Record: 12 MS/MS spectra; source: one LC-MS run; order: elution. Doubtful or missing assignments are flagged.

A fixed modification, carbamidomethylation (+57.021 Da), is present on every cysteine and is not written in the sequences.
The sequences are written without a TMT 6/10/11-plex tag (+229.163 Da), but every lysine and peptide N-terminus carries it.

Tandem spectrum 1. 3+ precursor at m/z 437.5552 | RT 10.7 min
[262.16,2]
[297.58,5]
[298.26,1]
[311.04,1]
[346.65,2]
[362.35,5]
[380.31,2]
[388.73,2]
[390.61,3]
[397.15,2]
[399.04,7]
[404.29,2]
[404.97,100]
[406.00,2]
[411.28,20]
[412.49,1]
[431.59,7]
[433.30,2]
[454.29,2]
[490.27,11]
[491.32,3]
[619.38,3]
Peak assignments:
prec-H3PO4³⁺	404.97
b5²⁺	411.28
y3	490.27
b4-H3PO4²⁺	297.58
b5-H3PO4²⁺	362.35
b6-H3PO4²⁺	390.61
y4	619.38
y3 isotope	491.32
b1	397.15
y2	433.30
b4²⁺	346.65
Possible peptides:
#1 S[Phospho]HSAEGGK, probability 0.50
#2 SHS[Phospho]AEGGK, probability 0.50
The doubt is over which residue is modified.
Source protein: Cyclin-dependent kinase 11B (Cdk11b, P24788)

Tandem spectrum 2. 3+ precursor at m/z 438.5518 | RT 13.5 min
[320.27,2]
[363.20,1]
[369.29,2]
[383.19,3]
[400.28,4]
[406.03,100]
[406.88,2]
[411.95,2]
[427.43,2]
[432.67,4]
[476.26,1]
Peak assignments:
prec-H3PO4³⁺	406.03
prec-H2O³⁺	432.67
b6-H3PO4²⁺	427.43
b4-H3PO4²⁺	320.27
Possible peptides:
#1 RS[Phospho]PSVDSTR, probability 0.65
#2 RSPS[Phospho]VDSTR, probability 0.20
The doubt is over which residue is modified.
Source protein: Splicing regulator ARVCF (Arvcf, P98203)

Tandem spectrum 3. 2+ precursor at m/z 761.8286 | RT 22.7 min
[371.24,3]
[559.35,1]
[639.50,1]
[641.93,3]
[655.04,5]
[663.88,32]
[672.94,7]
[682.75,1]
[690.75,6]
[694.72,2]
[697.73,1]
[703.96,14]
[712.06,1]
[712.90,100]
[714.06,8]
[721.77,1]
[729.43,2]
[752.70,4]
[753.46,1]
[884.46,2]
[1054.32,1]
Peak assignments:
prec-H3PO4²⁺	712.90
y3	371.24
b5	884.46
Possible peptides:
#1 ES[Phospho]SRDTS[Phospho]PVR, probability 0.25
#2 ESS[Phospho]RDTS[Phospho]PVR, probability 0.25
The doubt is over which residue is modified.

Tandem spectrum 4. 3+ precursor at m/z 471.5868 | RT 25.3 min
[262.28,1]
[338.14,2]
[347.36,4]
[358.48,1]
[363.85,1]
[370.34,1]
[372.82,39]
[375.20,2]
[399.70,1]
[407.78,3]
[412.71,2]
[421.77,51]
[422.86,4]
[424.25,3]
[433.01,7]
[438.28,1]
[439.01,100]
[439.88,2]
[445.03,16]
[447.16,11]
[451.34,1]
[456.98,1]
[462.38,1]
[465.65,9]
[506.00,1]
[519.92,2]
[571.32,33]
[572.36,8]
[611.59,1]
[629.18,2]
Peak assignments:
prec-H3PO4³⁺	439.01
b5²⁺	421.77
b5-H3PO4²⁺	372.82
y5	571.32
prec-H2O³⁺	465.65
y5 isotope	572.36
y3	375.20
b7²⁺	519.92
b4²⁺	338.14
Possible peptides:
#1 TTSRS[Phospho]PVLSR, probability 0.80

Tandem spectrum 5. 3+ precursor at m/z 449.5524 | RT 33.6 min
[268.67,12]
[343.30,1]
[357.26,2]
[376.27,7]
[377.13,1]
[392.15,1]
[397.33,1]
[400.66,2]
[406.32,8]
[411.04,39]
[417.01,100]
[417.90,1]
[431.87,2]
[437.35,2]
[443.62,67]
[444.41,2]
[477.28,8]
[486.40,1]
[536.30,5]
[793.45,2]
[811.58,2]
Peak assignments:
prec-H3PO4³⁺	417.01
prec-H2O³⁺	443.62
y2²⁺	268.67
b5²⁺	406.32
b6-H2O²⁺	477.28
y1	376.27
y2	536.30
b5-H3PO4²⁺	357.26
b5	811.58
y1 isotope	377.13
Possible peptides:
#1 SES[Phospho]PTCK, probability 0.55
#2 S[Phospho]ESPTCK, probability 0.30
The doubt is over which residue is modified.
Source protein: FXYD domain-containing ion transport regulator 7 (Fxyd7, P59648)

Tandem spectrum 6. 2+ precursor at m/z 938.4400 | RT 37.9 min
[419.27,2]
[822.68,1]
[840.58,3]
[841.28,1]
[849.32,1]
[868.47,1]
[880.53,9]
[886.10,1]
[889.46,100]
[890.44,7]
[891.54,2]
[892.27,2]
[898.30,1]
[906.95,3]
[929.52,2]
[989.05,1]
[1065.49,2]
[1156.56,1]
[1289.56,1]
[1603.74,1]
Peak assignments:
prec-H3PO4²⁺	889.46
b4-H2O	880.53
b5-H3PO4	929.52
y9	1065.49
y3	419.27
b6	1156.56
b11-H3PO4	1603.74
Possible peptides:
#1 KGS[Phospho]SEESVDEDR, probability 0.90
#2 KGSS[Phospho]EESVDEDR, probability 0.10
The doubt is over which residue is modified.
Source protein: Ankyrin-2 (Ank2, Q8C8R3)

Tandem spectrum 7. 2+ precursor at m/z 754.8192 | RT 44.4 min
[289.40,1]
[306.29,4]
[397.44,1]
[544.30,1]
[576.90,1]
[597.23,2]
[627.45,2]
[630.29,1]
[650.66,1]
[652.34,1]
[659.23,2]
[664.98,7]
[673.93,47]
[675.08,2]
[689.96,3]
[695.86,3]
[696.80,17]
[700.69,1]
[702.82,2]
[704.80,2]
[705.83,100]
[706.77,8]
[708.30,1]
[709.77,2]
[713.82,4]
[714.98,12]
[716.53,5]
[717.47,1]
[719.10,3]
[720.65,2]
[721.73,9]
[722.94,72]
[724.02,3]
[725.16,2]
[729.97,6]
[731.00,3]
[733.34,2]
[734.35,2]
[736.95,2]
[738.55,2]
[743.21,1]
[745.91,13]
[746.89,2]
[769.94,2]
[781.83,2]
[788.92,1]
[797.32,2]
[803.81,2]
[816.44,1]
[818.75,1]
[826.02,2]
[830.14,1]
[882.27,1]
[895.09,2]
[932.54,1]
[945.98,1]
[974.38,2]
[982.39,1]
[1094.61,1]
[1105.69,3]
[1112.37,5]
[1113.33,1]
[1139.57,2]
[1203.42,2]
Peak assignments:
prec-H3PO4²⁺	705.83
prec-H2O²⁺	745.91
y10	1112.37
y2	306.29
b9	1203.42
b4-H3PO4	630.29
y10 isotope	1113.33
Possible peptides:
#1 S[Phospho]TETGM[Oxidation]AAEMR, probability 0.90
#2 ST[Phospho]ETGM[Oxidation]AAEMR, probability 0.05
The doubt is over which residue is modified.
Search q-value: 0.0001; Source protein: Regulating synaptic membrane exocytosis protein 1 (Rims1, Q99NE5)

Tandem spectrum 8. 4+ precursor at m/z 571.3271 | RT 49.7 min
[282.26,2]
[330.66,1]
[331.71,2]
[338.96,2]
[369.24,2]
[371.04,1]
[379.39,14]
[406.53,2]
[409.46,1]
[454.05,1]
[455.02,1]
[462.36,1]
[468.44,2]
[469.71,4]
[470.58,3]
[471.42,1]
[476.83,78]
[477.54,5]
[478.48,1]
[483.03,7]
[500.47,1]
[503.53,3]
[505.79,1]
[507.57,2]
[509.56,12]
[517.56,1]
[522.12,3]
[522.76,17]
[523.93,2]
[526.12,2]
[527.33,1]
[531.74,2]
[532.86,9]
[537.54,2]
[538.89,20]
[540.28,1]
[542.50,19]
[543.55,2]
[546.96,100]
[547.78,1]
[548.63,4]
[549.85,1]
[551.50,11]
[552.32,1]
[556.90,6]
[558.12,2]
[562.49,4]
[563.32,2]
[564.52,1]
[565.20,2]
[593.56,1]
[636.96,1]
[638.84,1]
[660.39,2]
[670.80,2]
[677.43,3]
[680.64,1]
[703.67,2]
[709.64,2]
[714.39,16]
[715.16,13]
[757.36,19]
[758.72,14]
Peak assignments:
prec-H3PO4⁴⁺	546.96
b7-H3PO4³⁺	476.83
y7	757.36
b7-H3PO4²⁺	714.39
y7²⁺	379.39
b7³⁺	509.56
y5²⁺	282.26
Possible peptides:
#1 TEKPSKS[Phospho]PPPPPPR, probability 0.75
#2 TEKPS[Phospho]KSPPPPPPR, probability 0.15
The doubt is over which residue is modified.
Source protein: SRC kinase signaling inhibitor 1 (Srcin1, Q9QWI6)

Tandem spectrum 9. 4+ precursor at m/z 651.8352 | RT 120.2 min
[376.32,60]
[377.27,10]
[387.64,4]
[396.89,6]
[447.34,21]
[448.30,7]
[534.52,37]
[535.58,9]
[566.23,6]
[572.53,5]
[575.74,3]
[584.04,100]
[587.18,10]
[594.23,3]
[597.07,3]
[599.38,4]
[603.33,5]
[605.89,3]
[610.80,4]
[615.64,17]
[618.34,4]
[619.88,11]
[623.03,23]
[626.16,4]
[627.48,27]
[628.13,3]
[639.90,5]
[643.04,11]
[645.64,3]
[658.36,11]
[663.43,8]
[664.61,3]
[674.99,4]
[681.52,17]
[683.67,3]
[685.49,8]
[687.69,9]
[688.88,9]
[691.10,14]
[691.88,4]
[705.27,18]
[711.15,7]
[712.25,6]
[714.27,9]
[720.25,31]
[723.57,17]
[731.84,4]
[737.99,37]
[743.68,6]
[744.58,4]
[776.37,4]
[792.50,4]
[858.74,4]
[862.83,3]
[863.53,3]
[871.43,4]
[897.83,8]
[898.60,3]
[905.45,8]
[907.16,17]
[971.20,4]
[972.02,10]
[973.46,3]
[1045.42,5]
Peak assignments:
b6²⁺	584.04
y1	376.32
y3	534.52
y11²⁺	720.25
prec-H3PO4⁴⁺	627.48
y2	447.34
b9-H3PO4²⁺	723.57
b12²⁺	907.16
y1 isotope	377.27
y3 isotope	535.58
y4	663.43
y2 isotope	448.30
b8-H3PO4²⁺	639.90
y5	792.50
b11²⁺	871.43
y4 isotope	664.61
y6	863.53
Possible peptides:
#1 SLS[Phospho]DPKPLS[Phospho]PTAEESAK, probability 0.55
#2 S[Phospho]LSDPKPLS[Phospho]PTAEESAK, probability 0.35
#3 SLS[Phospho]DPKPLSPT[Phospho]AEESAK, probability 0.05
The doubt is over which residue is modified.
Source protein: Protein bassoon (Bsn, O88737)

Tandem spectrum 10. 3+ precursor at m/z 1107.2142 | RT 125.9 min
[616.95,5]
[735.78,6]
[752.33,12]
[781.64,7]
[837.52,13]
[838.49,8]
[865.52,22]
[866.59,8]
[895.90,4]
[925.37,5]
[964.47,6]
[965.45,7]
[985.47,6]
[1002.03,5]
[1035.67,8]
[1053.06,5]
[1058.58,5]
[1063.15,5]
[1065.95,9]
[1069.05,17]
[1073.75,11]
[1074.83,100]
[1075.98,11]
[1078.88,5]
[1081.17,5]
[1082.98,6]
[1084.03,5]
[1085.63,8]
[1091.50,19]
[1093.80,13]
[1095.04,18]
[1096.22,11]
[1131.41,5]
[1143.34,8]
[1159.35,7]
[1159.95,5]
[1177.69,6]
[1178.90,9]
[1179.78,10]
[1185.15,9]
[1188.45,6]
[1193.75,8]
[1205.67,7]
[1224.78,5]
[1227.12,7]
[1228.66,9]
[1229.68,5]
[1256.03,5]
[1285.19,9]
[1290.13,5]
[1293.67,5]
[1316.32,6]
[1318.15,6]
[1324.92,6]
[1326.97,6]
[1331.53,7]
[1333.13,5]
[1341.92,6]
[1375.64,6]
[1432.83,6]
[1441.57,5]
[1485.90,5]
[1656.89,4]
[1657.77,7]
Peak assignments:
prec-H3PO4³⁺	1074.83
y5	865.52
b6-H2O	837.52
y4	752.33
b19²⁺	1178.90
y7	1035.67
b18²⁺	1143.34
y5 isotope	866.59
y6	964.47
b11	1341.92
Possible peptides:
#1 RPVSVSPSSSQEIS[Phospho]ENQYAVICSEK, probability 0.45
#2 RPVSVSPSSSQEISENQY[Phospho]AVICSEK, probability 0.10
#3 RPVSVS[Phospho]PSSSQEISENQYAVICSEK, probability 0.10
#4 RPVSVSPS[Phospho]SSQEISENQYAVICSEK, probability 0.05
The doubt is over which residue is modified.

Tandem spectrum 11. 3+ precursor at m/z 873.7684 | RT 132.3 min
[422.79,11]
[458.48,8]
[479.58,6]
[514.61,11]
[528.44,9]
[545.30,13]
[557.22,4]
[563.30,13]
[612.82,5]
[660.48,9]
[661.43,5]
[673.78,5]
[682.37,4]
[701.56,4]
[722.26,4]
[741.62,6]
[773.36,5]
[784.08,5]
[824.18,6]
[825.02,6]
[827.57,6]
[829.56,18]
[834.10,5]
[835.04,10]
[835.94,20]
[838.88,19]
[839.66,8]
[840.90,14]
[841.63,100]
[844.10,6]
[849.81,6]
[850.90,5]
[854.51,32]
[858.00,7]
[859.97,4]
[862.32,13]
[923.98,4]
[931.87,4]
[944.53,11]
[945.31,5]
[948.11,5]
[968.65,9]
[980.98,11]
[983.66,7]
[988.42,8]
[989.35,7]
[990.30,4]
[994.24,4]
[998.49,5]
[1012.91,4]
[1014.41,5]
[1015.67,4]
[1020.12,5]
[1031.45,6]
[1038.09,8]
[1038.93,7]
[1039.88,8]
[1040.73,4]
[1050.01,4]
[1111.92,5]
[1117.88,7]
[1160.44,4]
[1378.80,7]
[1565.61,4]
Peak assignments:
b11²⁺	838.88
b11-H2O²⁺	829.56
y5	545.30
y9	944.53
b14²⁺	980.98
b4-H3PO4²⁺	422.79
y6	660.48
b15²⁺	1038.09
y4	458.48
y18²⁺	988.42
y13	1378.80
b5-H3PO4²⁺	479.58
y6 isotope	661.43
y7	773.36
b14-H3PO4²⁺	931.87
b13²⁺	923.98
Possible peptides:
#1 KGS[Phospho]MISVMSSEGNIDSPVSR, probability 0.50
#2 KGSMISVMS[Phospho]SEGNIDSPVSR, probability 0.30
#3 KGSMIS[Phospho]VMSSEGNIDSPVSR, probability 0.10
#4 KGSMISVMSS[Phospho]EGNIDSPVSR, probability 0.05
The doubt is over which residue is modified.
Source protein: Neurofibromin (Nf1, Q04690)

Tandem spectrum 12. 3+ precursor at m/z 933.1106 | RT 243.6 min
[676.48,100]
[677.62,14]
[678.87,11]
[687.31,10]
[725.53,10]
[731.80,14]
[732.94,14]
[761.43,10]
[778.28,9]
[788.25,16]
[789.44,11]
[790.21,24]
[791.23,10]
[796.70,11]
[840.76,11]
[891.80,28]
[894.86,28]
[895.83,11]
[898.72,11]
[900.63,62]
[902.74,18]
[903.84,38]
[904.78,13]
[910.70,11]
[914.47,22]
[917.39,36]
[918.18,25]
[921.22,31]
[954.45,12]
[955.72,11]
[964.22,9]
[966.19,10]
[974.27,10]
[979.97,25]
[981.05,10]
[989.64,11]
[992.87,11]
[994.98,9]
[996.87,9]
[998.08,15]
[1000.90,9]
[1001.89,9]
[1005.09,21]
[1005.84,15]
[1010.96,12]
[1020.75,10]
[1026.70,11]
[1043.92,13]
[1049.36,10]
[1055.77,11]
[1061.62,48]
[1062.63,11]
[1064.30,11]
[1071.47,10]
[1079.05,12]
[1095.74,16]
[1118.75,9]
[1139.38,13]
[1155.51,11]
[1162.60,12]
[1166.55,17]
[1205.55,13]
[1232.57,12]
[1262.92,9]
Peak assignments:
y6	676.48
prec-H3PO4³⁺	900.63
b17²⁺	1061.62
b16²⁺	1005.09
y6 isotope	677.62
y11	1205.55
y9	989.64
y15²⁺ or b13²⁺	840.76
y10	1118.75
Possible peptides:
#1 LSYAS[Phospho]AESLETMSEAELPLGFSR, probability 0.30
#2 LS[Phospho]YASAESLETMSEAELPLGFSR, probability 0.20
#3 LSYASAES[Phospho]LETMSEAELPLGFSR, probability 0.20
#4 LSY[Phospho]ASAESLETMSEAELPLGFSR, probability 0.10
The doubt is over which residue is modified.

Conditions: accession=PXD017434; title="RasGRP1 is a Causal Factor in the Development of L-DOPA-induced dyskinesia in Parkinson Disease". Sample: Mus musculus. The study asks how striatal RasGRP1 contributes to L-DOPA-induced dyskinesia in a 6-hydroxydopamine lesioned mouse model of Parkinson disease. Striatum from wild type and RasGRP1 knockout mice treated with L-DOPA was analysed by TMT-labelled phosphoproteomics, with both genotypes multiplexed in each plex. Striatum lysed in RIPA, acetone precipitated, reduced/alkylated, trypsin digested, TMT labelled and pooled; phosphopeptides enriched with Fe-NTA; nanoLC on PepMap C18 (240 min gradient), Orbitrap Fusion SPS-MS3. Conditions of this sample: material: striatum; treatment: L-DOPA; extract: phosphopeptide enrichment (Fe-NTA). Cleaved with trypsin. MS instrument: Orbitrap Fusion | fragmentation: CID. Expect fragment mass errors of up to 0.5 m/z.